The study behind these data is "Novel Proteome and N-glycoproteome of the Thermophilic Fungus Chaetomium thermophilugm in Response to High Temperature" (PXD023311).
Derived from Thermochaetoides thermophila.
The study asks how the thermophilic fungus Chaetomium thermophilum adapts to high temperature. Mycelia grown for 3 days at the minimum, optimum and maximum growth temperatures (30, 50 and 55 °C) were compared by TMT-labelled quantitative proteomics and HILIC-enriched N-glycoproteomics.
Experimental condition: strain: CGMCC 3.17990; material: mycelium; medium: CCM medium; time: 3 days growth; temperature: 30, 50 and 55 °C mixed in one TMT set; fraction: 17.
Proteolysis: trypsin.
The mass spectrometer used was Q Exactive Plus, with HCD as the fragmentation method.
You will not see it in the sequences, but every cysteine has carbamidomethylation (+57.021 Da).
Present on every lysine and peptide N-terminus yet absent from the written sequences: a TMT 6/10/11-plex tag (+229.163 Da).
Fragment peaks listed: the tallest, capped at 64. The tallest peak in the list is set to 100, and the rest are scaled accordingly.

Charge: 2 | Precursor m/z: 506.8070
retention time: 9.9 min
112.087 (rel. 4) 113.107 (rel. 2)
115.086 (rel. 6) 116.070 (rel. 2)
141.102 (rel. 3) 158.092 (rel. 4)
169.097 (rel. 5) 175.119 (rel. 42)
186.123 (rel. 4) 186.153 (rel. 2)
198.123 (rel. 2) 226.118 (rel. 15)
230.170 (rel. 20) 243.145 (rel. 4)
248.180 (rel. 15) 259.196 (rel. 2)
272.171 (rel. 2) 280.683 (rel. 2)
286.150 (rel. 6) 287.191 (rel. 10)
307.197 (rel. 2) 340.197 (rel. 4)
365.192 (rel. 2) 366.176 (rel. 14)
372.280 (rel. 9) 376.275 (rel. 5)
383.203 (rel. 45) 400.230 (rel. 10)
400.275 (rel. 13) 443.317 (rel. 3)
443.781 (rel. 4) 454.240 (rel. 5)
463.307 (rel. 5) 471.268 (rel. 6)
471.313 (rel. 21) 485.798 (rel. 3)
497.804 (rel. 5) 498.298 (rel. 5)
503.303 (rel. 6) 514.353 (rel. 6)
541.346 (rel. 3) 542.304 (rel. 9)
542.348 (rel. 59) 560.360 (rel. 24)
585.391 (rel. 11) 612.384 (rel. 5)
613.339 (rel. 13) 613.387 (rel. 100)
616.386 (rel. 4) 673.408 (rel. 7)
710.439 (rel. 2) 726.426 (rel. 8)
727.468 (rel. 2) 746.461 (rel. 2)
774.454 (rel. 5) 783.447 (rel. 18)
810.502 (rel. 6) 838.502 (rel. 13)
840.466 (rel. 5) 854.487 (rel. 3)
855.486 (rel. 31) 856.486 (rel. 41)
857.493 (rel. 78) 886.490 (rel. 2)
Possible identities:
- GLAAAPQR: 0.99
Theoretical neutral mass: 1011.6028 Da; Intensity explained: 60%; Bonds covered: 7 of 7; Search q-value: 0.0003; Protein match: Nuclear segregation protein (Bfr1)-like protein (CTHT_0030150, G0S3P7); Position in protein: 334-341; Neutral mass: 1011.599 Da; Order not shown by the fragments: none
Peak labels:
112.087 (rel. 4) [Imm-R-NH3] 113.107 (rel. 2) [unassigned]
115.086 (rel. 6) [unassigned] 116.070 (rel. 2) [unassigned]
141.102 (rel. 3) [int(AP-CO)] 158.092 (rel. 4) [y1-NH3]
169.097 (rel. 5) [int(AP)] 175.119 (rel. 42) [y1]
186.123 (rel. 4) [unassigned] 186.153 (rel. 2) [unassigned]
198.123 (rel. 2) [int(PQ-CO)] 226.118 (rel. 15) [int(PQ)]
230.170 (rel. 20) [cleaved tag] 243.145 (rel. 4) [unassigned]
248.180 (rel. 15) [unassigned] 259.196 (rel. 2) [a1]
272.171 (rel. 2) [unassigned] 280.683 (rel. 2) [unassigned]
286.150 (rel. 6) [y2-NH3] 287.191 (rel. 10) [b1]
307.197 (rel. 2) [unassigned] 340.197 (rel. 4) [unassigned]
365.192 (rel. 2) [unassigned] 366.176 (rel. 14) [unassigned]
372.280 (rel. 9) [a2] 376.275 (rel. 5) [unassigned]
383.203 (rel. 45) [y3-NH3] 400.230 (rel. 10) [y3]
400.275 (rel. 13) [b2] 443.317 (rel. 3) [a3]
443.781 (rel. 4) [unassigned] 454.240 (rel. 5) [y4-NH3]
463.307 (rel. 5) [unassigned] 471.268 (rel. 6) [y4]
471.313 (rel. 21) [b3] 485.798 (rel. 3) [unassigned]
497.804 (rel. 5) [prec-H2O^2+] 498.298 (rel. 5) [prec-NH3^2+]
503.303 (rel. 6) [unassigned] 514.353 (rel. 6) [a4]
541.346 (rel. 3) [unassigned] 542.304 (rel. 9) [y5]
542.348 (rel. 59) [b4] 560.360 (rel. 24) [unassigned]
585.391 (rel. 11) [a5] 612.384 (rel. 5) [unassigned]
613.339 (rel. 13) [y6] 613.387 (rel. 100) [b5]
616.386 (rel. 4) [unassigned] 673.408 (rel. 7) [unassigned]
710.439 (rel. 2) [b6] 726.426 (rel. 8) [y7]
727.468 (rel. 2) [unassigned] 746.461 (rel. 2) [unassigned]
774.454 (rel. 5) [unassigned] 783.447 (rel. 18) [unassigned]
810.502 (rel. 6) [a7] 838.502 (rel. 13) [b7]
840.466 (rel. 5) [unassigned] 854.487 (rel. 3) [unassigned]
855.486 (rel. 31) [unassigned] 856.486 (rel. 41) [unassigned]
857.493 (rel. 78) [unassigned] 886.490 (rel. 2) [unassigned]